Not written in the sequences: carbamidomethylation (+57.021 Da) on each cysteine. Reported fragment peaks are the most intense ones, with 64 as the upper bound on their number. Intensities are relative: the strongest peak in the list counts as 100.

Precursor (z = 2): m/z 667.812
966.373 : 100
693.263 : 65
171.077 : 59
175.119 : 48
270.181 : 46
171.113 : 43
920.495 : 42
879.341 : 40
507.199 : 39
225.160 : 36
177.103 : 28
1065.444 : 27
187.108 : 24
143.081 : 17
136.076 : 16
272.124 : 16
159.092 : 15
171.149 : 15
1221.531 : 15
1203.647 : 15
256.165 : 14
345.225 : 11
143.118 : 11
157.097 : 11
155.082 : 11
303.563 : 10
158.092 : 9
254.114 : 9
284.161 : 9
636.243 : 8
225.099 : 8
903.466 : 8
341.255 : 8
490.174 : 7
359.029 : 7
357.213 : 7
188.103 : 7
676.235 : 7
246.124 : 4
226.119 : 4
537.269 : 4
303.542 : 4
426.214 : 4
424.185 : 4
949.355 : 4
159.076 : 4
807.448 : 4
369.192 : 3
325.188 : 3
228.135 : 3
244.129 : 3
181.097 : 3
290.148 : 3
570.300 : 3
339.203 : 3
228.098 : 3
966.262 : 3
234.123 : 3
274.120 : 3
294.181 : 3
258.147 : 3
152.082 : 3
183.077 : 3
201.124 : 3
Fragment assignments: 175.119 [y1] | 290.148 [y2] | 507.199 [y4] | 636.243 [y5] | 693.263 [y6] | 879.341 [y7] | 966.373 [y8] | 1065.444 [y9] | 1221.531 [y11] | 171.113 [b2] | 270.181 [b3] | 158.092 [y1-NH3] | 490.174 [y4-NH3] | 676.235 [y6-NH3] | 949.355 [y8-NH3] | 143.118 [a2] | 157.097 [int GV] | 187.108 [int VS] | 246.124 [int SW-CO] | 256.165 [int GVV] | 274.120 [int SW] | 159.092 [immonium W]
Best hit: IGVVSWGEGCDR
Estimated probability: 99%
PTMs: only the fixed ones
Molecular formula: C56H87N17O19S
Theoretical neutral mass: 1333.6085 Da
Matched intensity: 57%
Cleavages seen: 10 of 11
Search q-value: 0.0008
Taxon: Equus caballus
Observed mass: 1333.609 Da

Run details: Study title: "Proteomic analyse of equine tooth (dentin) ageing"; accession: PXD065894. Source organism: Equus caballus. Sample details: material: dentin. The digest was prepared with trypsin. What were the spectra measured on? Q Exactive HF.